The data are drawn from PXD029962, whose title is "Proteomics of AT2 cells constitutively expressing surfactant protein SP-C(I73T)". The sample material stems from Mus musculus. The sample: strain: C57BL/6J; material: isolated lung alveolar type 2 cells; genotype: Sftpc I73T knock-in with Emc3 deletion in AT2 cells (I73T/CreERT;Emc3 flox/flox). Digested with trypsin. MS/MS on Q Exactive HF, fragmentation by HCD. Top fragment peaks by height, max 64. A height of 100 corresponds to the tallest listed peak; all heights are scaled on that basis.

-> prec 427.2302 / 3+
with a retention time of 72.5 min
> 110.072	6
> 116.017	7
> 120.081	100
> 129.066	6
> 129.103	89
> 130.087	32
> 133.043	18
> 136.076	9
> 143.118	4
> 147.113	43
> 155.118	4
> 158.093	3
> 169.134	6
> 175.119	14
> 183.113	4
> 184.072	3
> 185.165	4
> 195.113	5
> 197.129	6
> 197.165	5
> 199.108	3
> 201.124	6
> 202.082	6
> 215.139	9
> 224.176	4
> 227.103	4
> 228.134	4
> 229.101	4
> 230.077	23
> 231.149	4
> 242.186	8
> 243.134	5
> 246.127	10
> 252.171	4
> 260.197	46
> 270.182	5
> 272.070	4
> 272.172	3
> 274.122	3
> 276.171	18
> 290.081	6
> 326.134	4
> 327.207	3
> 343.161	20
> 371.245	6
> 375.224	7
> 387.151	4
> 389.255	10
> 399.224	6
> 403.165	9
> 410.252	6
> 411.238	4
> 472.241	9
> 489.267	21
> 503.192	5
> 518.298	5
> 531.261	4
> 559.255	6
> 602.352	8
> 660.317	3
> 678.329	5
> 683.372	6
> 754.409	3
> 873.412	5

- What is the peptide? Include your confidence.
  FKIEC[Carbamidomethyl]LNDIK
How sure: confident
Not ruled out: nothing close

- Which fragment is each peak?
  * 120.081 = Imm-F
* 129.103 = y1-H2O
* 130.087 = y1-NH3
* 133.043 = Imm-C(cam)
* 147.113 = y1
* 202.082 = ND-CO internal
* 215.139 = IE-CO internal
* 228.134 = LN internal
* 230.077 = ND internal
* 242.186 = y2-H2O
* 243.134 = IE internal
* 246.127 = C[Carbamidomethyl]L-CO internal
* 260.197 = y2
* 272.070 = EC[Carbamidomethyl]-H2O internal
* 274.122 = C[Carbamidomethyl]L internal
* 276.171 = b2
* 290.081 = EC[Carbamidomethyl] internal
* 343.161 = LND internal
* 371.245 = b3-H2O
* 375.224 = y3
* 389.255 = b3
* 403.165 = IEC[Carbamidomethyl] internal
* 472.241 = y4-NH3
* 489.267 = y4
* 503.192 = C[Carbamidomethyl]LND internal
* 518.298 = b4
* 531.261 = KIEC[Carbamidomethyl] internal
* 602.352 = y5
* 660.317 = b5-H2O
* 678.329 = b5
* 873.412 = y7-H2O

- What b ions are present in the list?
  b2, b3, b4 and b5.

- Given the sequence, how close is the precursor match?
  With a calculated m/z of 427.2287, the error comes to +3.6 ppm.

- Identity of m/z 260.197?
  m/z 260.197, ion y2, the last 2 residues (IK), charge 1+.